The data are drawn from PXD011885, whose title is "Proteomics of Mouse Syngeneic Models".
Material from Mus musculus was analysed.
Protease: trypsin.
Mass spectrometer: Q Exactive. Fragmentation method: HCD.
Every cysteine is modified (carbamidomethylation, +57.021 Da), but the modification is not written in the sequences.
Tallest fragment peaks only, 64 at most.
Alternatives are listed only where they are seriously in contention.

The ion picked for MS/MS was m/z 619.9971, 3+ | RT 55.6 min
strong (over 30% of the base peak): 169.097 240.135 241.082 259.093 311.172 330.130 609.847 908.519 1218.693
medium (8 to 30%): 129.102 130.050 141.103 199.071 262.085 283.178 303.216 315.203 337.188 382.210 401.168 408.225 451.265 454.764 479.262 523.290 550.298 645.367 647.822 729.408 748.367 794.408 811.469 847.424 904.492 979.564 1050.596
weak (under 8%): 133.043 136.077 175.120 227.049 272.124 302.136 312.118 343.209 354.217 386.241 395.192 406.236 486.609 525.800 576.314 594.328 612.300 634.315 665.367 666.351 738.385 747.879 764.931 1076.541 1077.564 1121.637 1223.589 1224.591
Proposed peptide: [+42.0106]-SEAAPAAPAAAPPAEKAPAK
Assignment confidence: 99%
Matched intensity: 79%
Bond coverage: 13 of 19
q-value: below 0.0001
Taxon: Mus musculus
Observed mass: 1856.969 Da
Explained peaks: y3 = 315.203; y4 = 386.241; y8 = 811.469; y8²⁺ = 406.236; y9 = 908.519; y9²⁺ = 454.764; y10 = 979.564; y11 = 1050.596; y11²⁺ = 525.800; y12 = 1121.637; y13 = 1218.693; y13²⁺ = 609.847; y14²⁺ = 645.367; y16²⁺ = 729.408; y17²⁺ = 764.931; b1 = 130.050; b2 = 259.093; b3 = 330.130; b4 = 401.168; y1-H2O = 129.102; b2-H2O = 241.082; b3-H2O = 312.118; a3 = 302.136; int. AP-CO = 141.103; int. AP = 169.097; int. AAP = 240.135; int. EAA = 272.124; int. AAPA = 311.172; int. PAAP = 337.188; int. PPAE = 395.192; int. PAAPA = 408.225; int. PAAPAA = 479.262; int. PPAEK = 523.290; int. PPAEKA = 594.328